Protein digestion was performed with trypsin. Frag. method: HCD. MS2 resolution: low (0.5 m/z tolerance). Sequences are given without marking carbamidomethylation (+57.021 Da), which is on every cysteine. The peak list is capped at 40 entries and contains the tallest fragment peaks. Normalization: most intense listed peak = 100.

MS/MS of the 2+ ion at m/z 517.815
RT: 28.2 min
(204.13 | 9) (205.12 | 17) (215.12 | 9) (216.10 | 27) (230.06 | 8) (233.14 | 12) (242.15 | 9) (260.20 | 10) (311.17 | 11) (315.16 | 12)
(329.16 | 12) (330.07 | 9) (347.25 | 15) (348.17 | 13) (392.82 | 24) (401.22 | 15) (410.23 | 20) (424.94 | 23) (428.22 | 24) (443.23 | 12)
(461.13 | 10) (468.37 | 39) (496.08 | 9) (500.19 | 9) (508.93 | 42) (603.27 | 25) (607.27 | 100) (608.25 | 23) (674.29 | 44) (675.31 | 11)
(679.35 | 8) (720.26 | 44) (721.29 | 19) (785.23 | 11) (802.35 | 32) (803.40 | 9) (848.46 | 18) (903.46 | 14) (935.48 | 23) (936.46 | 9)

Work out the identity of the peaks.
y5+ 607.27, y6+ 720.26, parent-H2O++ 508.93, y8++ 468.37, b4+ 428.22, y5+ M+1 608.25, y8+ 935.48, y7++ 424.94, b4-H2O+ 410.23, y6+ M+1 721.29, y7+ 848.46, y3+ 347.25, b3+ 315.16, y3-H2O+ 329.16, y2+ 260.20, y8+ M+1 936.46, y2-H2O+ 242.15

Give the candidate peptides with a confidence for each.
VSKLPYSIK (confidence 99%)

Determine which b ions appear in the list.
b3 and b4.

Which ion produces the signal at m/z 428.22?
At m/z 428.22 the ion is b4+, which denotes the first 4 residues (VSKL), charge 1+.